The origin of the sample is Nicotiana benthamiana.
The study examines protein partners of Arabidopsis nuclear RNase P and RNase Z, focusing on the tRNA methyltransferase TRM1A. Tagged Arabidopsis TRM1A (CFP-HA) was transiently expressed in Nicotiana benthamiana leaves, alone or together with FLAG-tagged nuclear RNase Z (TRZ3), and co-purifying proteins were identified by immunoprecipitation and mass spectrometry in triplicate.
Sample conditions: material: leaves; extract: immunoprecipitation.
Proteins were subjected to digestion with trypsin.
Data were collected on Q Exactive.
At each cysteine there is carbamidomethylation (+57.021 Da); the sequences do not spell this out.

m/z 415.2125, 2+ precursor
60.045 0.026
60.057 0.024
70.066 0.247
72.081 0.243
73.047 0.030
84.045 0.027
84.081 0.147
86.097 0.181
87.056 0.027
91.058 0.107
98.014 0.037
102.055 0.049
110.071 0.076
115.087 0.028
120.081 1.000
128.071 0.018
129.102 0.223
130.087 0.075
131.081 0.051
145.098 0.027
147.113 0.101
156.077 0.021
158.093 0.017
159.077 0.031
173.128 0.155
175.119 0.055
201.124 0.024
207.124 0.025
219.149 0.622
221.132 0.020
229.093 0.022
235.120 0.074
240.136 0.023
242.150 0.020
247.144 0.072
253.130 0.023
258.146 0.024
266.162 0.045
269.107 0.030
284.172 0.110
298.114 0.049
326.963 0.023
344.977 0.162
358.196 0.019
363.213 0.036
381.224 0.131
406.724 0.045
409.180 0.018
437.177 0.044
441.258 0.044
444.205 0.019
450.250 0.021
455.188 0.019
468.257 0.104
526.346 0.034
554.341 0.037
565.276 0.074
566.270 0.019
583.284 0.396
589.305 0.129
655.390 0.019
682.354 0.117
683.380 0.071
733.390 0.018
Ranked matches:
1) FVDSPHK (prob. 0.99)
Modifications: none | Chemical formula: C38H56N10O11 | Theoretical neutral mass: 828.4130 Da | Mass error: -3.1 ppm | Explained intensity: 69% | Cleavages seen: 6 of 6
Explained peaks:
60.045 0.026 <imm. S>
60.057 0.024 <?>
70.066 0.247 <imm. P>
72.081 0.243 <imm. V>
73.047 0.030 <?>
84.045 0.027 <?>
84.081 0.147 <imm. K-NH3>
86.097 0.181 <?>
87.056 0.027 <?>
91.058 0.107 <?>
98.014 0.037 <?>
102.055 0.049 <?>
110.071 0.076 <imm. H>
115.087 0.028 <?>
120.081 1.000 <imm. F>
128.071 0.018 <?>
129.102 0.223 <y1-H2O>
130.087 0.075 <y1-NH3>
131.081 0.051 <?>
145.098 0.027 <?>
147.113 0.101 <y1>
156.077 0.021 <?>
158.093 0.017 <?>
159.077 0.031 <?>
173.128 0.155 <?>
175.119 0.055 <?>
201.124 0.024 <?>
207.124 0.025 <PH-CO internal>
219.149 0.622 <a2>
221.132 0.020 <?>
229.093 0.022 <?>
235.120 0.074 <PH internal>
240.136 0.023 <?>
242.150 0.020 <?>
247.144 0.072 <b2>
253.130 0.023 <?>
258.146 0.024 <?>
266.162 0.045 <y2-H2O>
269.107 0.030 <?>
284.172 0.110 <y2>
298.114 0.049 <?>
326.963 0.023 <?>
344.977 0.162 <?>
358.196 0.019 <?>
363.213 0.036 <y3-H2O>
381.224 0.131 <y3>
406.724 0.045 <?>
409.180 0.018 <?>
437.177 0.044 <DSPH internal>
441.258 0.044 <?>
444.205 0.019 <?>
450.250 0.021 <y4-H2O>
455.188 0.019 <?>
468.257 0.104 <y4>
526.346 0.034 <?>
554.341 0.037 <?>
565.276 0.074 <y5-H2O>
566.270 0.019 <?>
583.284 0.396 <y5>
589.305 0.129 <?>
655.390 0.019 <?>
682.354 0.117 <y6>
683.380 0.071 <?>
733.390 0.018 <?>